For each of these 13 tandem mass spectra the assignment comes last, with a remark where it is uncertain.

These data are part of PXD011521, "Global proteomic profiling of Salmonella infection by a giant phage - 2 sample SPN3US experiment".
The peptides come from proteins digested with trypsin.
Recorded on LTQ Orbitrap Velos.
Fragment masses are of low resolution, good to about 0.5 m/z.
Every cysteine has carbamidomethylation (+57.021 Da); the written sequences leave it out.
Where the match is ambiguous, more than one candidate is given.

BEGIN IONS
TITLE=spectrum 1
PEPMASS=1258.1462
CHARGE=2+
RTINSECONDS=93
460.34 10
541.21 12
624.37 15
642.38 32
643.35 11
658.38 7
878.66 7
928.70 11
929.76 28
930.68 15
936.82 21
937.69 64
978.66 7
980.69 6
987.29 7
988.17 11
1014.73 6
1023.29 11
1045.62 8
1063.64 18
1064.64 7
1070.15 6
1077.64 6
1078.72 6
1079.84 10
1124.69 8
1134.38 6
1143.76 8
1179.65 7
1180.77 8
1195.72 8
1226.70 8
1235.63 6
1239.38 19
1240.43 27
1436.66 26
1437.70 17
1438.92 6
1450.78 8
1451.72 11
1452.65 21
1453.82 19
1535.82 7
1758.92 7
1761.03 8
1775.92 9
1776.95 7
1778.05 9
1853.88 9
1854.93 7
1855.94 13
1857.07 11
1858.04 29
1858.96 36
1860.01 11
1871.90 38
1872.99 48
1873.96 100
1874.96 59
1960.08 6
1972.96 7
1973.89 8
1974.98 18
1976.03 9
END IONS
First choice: unidentified

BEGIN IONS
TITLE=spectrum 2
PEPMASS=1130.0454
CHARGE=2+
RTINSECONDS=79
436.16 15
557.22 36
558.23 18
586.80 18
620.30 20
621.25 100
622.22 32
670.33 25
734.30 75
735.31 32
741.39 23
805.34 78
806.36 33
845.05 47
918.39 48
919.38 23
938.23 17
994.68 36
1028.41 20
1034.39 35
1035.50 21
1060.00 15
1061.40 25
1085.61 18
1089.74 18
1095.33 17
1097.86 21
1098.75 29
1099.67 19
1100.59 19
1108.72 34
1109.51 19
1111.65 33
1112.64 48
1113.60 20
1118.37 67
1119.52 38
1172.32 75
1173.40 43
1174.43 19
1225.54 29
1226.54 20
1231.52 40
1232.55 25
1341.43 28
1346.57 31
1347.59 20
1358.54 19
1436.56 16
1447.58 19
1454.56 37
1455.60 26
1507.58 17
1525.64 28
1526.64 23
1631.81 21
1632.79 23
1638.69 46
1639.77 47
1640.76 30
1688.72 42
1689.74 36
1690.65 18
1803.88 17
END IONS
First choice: GDVLADGPSTDLGE(me)LALGQNM(ox)R
Posterior probability: 90%
Formula: C93H155N27O36S | Theoretical neutral mass: 2258.0849 Da | Cleavages seen: 14 of 21 | Order not fixed by the main ion series: G1-V3, L4-A5, P8-S9, G18-Q19, N20-R22
Peak annotations: 621.25 y5+, 805.34 y7+, 734.30 y6+, 1118.37 y10+, 918.39 y8+, 845.05 y16++, 1639.77 b17+ iso1, 1638.69 b17+, 1688.72 y16+, 1231.52 y11+, 1119.52 y10+ iso1, 1454.56 b15+, 1689.74 y16+ iso1, 994.68 y19++, 806.36 y7+ iso1, 622.22 y5+ iso1, 735.31 y6+ iso1, 1346.57 y12+, 1525.64 b16+, 1341.43 b14+, 1455.60 b15+ iso1, 1061.40 y9+, 1232.55 y11+ iso1, 1526.64 b16+ iso1, 1632.79 y15+ iso1, 919.38 y8+ iso1, 1631.81 y15+, 1347.59 y12+ iso1, 1028.41 b11+, 1447.58 y13+, 1507.58 b16-H2O+, 1803.88 y17+, 1436.56 b15-H2O+, 436.16 y3+

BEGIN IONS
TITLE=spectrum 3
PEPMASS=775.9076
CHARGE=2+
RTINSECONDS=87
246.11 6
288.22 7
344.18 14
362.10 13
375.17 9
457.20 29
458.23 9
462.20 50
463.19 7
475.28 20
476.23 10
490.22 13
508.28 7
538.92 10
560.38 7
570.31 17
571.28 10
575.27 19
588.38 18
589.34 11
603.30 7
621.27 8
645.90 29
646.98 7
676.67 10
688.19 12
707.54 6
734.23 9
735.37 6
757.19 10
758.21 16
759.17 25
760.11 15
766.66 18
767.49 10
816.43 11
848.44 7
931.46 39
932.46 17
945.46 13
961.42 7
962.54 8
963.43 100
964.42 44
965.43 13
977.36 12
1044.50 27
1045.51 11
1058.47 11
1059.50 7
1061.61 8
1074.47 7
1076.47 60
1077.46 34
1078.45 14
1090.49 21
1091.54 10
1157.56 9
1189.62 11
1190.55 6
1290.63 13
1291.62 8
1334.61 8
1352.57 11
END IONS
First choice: FITIIN(deam)NMLSDIR
Posterior probability: 95%
Formula: C69H115N17O21S | Theoretical neutral mass: 1549.8174 Da | Cleavages seen: 9 of 12 | Order not fixed by the main ion series: F1-I2, S10-D11, I12-R13
Peak annotations: 963.43 y8+, 1076.47 y9+, 964.42 y8+ iso1, 931.46 b8-NH3+, 1077.46 y9+ iso1, 645.90 y11++, 457.20 b4-H2O+, 1044.50 b9-NH3+, 475.28 b4+, 588.38 b5+, 932.46 b8-NH3+ iso1, 570.31 b5-H2O+, 344.18 b3-H2O+, 945.46 y8-H2O+, 1290.63 y11+, 490.22 y4+, 362.10 b3+, 1058.47 y9-H2O+, 1045.51 b9-NH3+ iso1, 1189.62 y10+, 538.92 y9++, 734.23 y6+, 458.23 b4-H2O+ iso1, 1061.61 b9+, 1291.62 y11+ iso1, 603.30 y5+, 288.22 y2+, 560.38 a5+, 848.44 y7+, 1190.55 y10+ iso1

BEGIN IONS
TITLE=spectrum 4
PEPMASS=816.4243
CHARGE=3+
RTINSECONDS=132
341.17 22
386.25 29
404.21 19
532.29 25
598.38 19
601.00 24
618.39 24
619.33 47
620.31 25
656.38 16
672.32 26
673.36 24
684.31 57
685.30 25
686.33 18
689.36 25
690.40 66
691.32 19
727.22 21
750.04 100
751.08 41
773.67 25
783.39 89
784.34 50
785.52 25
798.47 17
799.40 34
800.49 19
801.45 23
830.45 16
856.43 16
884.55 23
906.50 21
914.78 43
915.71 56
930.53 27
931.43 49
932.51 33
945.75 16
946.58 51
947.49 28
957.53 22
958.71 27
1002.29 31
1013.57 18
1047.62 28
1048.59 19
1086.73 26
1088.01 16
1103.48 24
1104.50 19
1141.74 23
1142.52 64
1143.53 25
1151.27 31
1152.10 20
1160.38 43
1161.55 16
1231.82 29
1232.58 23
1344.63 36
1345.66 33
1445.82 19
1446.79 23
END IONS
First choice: GALVDDIVYTIALTAIQASQQQ(deam)Q
Posterior probability: 50%
Other possibilities: GALVDDIVYTIALTAIQASQQQQ(deam) (30%); GALVDDIVYTIALTAIQASQQ(deam)QQ (15%)
Peak annotations (best match): 750.04 b15-H2O++, 783.39 b8+, 690.40 y6+, 684.31 b7+, 946.58 b9+, 784.34 b8+ iso1, 931.43 y8+, 619.33 y5+, 914.78 b18++, 1344.63 b13+, 932.51 y8+ iso1, 1345.66 b13+ iso1, 1002.29 y9+, 1151.27 b22++, 1231.82 b12+, 386.25 y3-H2O+, 947.49 b9+ iso1, 1047.62 b10+, 958.71 b19++, 672.32 y6-H2O+, 1086.73 b21++, 532.29 y4+, 685.30 b7+ iso1, 620.31 y5+ iso1, 1103.48 y10+, 341.17 b4+, 1445.82 b14+, 1104.50 y10+ iso1, 404.21 y3+, 691.32 y6+ iso1, 1048.59 b10+ iso1, 1013.57 b20-H2O++, 656.38 a7+

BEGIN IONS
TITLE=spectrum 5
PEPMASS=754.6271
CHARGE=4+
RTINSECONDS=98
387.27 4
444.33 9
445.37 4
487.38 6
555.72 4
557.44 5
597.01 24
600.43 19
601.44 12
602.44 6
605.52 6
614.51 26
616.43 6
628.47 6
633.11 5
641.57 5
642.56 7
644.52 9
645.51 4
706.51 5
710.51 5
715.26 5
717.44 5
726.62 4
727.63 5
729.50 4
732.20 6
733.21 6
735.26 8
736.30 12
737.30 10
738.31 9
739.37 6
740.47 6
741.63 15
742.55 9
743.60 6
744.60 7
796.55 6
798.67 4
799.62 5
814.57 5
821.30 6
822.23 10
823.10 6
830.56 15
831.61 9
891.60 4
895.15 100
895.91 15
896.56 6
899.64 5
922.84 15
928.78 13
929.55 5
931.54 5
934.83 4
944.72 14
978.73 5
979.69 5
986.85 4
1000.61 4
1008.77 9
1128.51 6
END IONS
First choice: no confident match

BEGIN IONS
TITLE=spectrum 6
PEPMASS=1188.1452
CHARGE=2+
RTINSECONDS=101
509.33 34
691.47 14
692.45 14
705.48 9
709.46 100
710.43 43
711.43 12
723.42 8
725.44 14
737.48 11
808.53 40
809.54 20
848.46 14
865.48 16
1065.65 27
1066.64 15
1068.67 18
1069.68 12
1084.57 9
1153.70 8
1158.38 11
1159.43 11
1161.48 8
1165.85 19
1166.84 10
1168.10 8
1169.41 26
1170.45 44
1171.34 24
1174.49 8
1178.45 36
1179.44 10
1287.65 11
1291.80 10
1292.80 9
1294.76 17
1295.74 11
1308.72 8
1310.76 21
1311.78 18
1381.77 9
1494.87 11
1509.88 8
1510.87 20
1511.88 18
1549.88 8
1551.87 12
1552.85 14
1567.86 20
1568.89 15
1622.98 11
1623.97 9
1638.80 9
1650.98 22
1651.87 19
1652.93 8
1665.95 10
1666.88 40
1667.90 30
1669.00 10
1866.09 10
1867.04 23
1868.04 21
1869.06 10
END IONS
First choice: RPQVLDVP(ox)YLLSIQLDSFQK
Posterior probability: 40%
Peak annotations: 709.46 b6+, 710.43 b6+ iso1, 1666.88 y14+, 808.53 b7+, 509.33 y4+, 1667.90 y14+ iso1, 1065.65 y9+, 1867.04 b16+, 1868.04 b16+ iso1, 1310.76 b11+, 809.54 b7+ iso1, 1510.87 b13+, 1567.86 y13+, 1311.78 b11+ iso1, 1511.88 b13+ iso1, 865.48 y7+, 1568.89 y13+ iso1, 848.46 y7-NH3+, 692.45 b6-NH3+, 691.47 b6-H2O+, 737.48 y6+, 1291.80 y11+, 1638.80 b14+, 1084.57 b9+, 1549.88 y13-H2O+

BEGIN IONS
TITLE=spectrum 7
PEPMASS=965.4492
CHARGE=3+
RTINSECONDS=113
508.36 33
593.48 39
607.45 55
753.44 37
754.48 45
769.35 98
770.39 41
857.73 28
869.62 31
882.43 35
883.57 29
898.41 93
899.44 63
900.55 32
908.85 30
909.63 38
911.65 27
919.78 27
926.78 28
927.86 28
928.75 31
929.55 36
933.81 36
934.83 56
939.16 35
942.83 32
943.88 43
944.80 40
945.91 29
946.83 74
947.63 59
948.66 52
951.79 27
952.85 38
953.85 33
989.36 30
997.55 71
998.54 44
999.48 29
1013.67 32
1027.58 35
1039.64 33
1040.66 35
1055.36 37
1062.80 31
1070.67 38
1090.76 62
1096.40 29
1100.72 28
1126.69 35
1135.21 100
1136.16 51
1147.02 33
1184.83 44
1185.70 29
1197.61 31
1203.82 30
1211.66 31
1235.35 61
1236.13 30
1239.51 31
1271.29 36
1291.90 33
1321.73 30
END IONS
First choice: (+26)-EGVITVEDGTGLEDELDVVEGM(ox)QFDR
Posterior probability: 85%
Theoretical neutral mass: 2893.3175 Da | Cleavages seen: 9 of 25 | Order not fixed by the main ion series: E1-E7, G9-T10, G11-L12, E13-L16, G21-R26
Peak annotations: 769.35 y6+, 898.41 y7+, 997.55 y8+, 899.44 y7+ iso1, 934.83 y16++, 754.48 b7+, 998.54 y8+ iso1, 770.39 y6+ iso1, 1027.58 b10+, 1013.67 y18++, 869.62 b8+, 1197.61 b12+, 1211.66 y10+, 1096.40 y9+

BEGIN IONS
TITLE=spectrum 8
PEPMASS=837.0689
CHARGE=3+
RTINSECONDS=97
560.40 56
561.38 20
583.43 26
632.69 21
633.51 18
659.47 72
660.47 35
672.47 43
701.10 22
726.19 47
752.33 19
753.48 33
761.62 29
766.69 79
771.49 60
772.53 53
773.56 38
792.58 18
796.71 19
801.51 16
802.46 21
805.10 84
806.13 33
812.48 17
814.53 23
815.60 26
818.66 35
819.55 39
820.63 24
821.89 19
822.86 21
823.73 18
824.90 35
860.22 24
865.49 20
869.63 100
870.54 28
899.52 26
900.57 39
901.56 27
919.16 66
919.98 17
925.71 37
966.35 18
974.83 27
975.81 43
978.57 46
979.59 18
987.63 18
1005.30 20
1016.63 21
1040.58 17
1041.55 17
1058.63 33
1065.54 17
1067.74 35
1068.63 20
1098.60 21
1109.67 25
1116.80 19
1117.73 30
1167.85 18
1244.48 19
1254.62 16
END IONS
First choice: VDVGSTLVESAGETM(ox)DEIVNAVTR selected as M+1
Posterior probability: 85%
Other possibilities: VDTGSVLVESAGETM(diox)NNIVDAVTR (5%)
Formula: C103H174N28O42S | Theoretical neutral mass: 2507.2061 Da | Cleavages seen: 13 of 23 | Order not fixed by the main ion series: V1-T6, G12-M15, N20-A21, V22-T23
Peak annotations (best match): 869.63 y16++, 805.10 y15++, 659.47 y6+, 919.16 y17++, 771.49 b8+, 560.40 y5+, 772.53 y7+, 726.19 y13++, 975.81 y18++, 672.47 b7+, 900.57 b9+, 925.71 b18++, 1067.74 b21++, 660.47 y6+ iso1, 1058.63 b11+, 753.48 b8-H2O+, 761.62 y14++, 901.56 y8+, 1016.63 y9+, 561.38 y5+ iso1, 1167.85 b23++, 987.63 b10+, 1040.58 b11-H2O+

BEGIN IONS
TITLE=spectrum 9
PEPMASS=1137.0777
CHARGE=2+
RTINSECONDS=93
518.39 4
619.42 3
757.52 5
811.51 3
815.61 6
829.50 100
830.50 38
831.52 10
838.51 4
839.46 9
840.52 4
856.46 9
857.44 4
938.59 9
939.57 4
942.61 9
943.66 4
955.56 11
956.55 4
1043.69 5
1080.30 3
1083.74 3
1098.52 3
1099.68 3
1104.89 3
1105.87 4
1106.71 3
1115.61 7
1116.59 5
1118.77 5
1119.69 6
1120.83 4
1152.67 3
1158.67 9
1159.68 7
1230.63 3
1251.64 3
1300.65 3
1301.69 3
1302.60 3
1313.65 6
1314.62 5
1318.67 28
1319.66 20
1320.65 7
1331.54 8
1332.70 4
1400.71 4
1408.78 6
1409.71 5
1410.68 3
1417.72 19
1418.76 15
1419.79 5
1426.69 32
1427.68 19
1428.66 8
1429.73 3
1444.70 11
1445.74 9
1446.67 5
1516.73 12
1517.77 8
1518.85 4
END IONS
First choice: no reliable match

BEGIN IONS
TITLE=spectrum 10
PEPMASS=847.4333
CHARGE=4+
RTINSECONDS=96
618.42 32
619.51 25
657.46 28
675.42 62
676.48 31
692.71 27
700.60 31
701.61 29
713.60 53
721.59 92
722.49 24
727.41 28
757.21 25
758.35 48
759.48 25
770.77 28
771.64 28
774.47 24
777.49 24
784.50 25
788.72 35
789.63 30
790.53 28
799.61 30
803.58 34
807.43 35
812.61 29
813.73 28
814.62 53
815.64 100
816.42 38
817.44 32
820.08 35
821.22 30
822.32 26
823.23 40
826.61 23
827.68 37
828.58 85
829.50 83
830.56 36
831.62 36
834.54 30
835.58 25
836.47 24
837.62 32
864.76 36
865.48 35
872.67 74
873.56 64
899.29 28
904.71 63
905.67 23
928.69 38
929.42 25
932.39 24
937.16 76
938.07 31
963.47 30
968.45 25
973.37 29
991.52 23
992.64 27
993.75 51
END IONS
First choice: FSLVEVTQSPSLLLQGM(ox)VGSQM(ox)PIAVSHGEGR
Posterior probability: 25%
Other possibilities: FSLVEVTQSPSLLLQGM(ox)VGSQMPIAVSH(ox)GEGR (5%)
Peak annotations (best match): 937.16 y18++, 675.42 b6+, 993.75 y19++, 676.48 b6+ iso1, 991.52 b9+

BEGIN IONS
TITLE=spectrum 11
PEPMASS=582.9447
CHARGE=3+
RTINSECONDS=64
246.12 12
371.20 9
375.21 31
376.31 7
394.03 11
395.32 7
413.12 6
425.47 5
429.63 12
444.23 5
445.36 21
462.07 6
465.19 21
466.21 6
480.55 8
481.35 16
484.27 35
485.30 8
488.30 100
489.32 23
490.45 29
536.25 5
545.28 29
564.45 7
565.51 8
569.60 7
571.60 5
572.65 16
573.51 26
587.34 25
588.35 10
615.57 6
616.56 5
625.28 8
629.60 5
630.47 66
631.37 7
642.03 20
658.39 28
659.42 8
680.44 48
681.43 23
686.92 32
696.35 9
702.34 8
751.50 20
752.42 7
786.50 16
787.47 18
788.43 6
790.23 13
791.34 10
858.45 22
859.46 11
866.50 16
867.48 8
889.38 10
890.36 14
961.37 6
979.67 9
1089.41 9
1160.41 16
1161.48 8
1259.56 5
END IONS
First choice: YDDAPNNVAQ(deam)AVIEAR
Posterior probability: 85%
Other possibilities: YDDAPNN(deam)VAQAVIEAR (5%)
Formula: C74H115N21O28 | Theoretical neutral mass: 1745.8220 Da | Cleavages seen: 9 of 15 | Order not fixed by the main ion series: Y1-A4, P5-N7, A15-R16
Peak annotations (best match): 488.30 y4+, 630.47 b12++, 686.92 b13++, 375.21 y3+, 545.28 b10++, 658.39 y6+, 587.34 y5+, 489.32 y4+ iso1, 858.45 y8+, 465.19 b4+, 445.36 b8++, 751.50 b14++, 642.03 y12++, 787.47 y7+, 1160.41 b11+, 790.23 b7+, 246.12 y2+, 429.63 y8++, 859.46 y8+ iso1, 889.38 b8+, 588.35 y5+ iso1, 1089.41 b10+, 659.42 y6+ iso1, 1161.48 b11+ iso1, 376.31 y3+ iso1, 466.21 b4+ iso1, 788.43 y7+ iso1, 1259.56 b12+

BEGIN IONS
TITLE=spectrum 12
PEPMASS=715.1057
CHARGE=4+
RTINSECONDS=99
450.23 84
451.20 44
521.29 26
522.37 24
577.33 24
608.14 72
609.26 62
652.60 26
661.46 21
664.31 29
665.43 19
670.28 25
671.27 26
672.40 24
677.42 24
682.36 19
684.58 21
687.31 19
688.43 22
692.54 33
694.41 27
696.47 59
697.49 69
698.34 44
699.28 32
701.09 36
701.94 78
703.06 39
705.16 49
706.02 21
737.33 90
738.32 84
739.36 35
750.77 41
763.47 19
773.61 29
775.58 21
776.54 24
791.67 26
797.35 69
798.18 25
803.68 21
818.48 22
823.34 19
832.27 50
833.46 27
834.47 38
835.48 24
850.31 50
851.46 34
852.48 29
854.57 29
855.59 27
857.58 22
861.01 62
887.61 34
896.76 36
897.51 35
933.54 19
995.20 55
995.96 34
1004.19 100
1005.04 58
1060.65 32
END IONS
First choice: LYTGEIPLFSHYQIESQIESAFQR selected as M+1
Posterior probability: 60%
Other possibilities: LYTGEIPLFSHYQIESQIESAFQ(deam)R (15%); LYTGEIPLFSHYQ(deam)IESQIESAFQR (5%)
Peak annotations (best match): 1004.19 b17++, 737.33 y6+, 450.23 y3+, 608.14 y5+, 861.01 y22+++, 850.31 y7+, 896.76 b15++, 851.46 y7+ iso1, 887.61 b8+ or b15-H2O++, 1060.65 b18++, 521.29 y4+, 677.42 b6+, 775.58 b13++

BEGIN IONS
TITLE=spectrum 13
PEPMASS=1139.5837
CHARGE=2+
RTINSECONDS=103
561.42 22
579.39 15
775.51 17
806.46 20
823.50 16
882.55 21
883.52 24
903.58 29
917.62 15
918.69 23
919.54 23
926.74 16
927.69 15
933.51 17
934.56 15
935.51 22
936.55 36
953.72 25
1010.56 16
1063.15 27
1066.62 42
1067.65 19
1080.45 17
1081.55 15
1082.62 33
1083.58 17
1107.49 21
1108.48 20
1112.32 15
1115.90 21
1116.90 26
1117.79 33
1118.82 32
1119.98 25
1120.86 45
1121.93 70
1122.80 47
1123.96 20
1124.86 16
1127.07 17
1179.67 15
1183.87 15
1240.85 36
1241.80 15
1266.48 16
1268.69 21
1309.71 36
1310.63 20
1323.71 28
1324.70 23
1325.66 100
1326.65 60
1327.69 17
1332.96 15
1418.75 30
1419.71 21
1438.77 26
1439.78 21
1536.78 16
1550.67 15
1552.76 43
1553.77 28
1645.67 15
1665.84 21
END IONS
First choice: LTGNNLLNLGW(ox)YQDVSDVLK
Posterior probability: 75%
Peak annotations: 1325.66 y11+, 1326.65 y11+ iso1, 1552.76 y13+, 1066.62 y9+, 936.55 b9-NH3+, 903.58 y8+, 1553.77 y13+ iso1, 1438.77 y12+, 953.72 b9+, 561.42 y5+, 935.51 b9-H2O+, 1665.84 y14+, 1439.78 y12+ iso1, 1268.69 y10+, 1067.65 y9+ iso1, 775.51 y7+, 823.50 b8-NH3+, 1010.56 b10+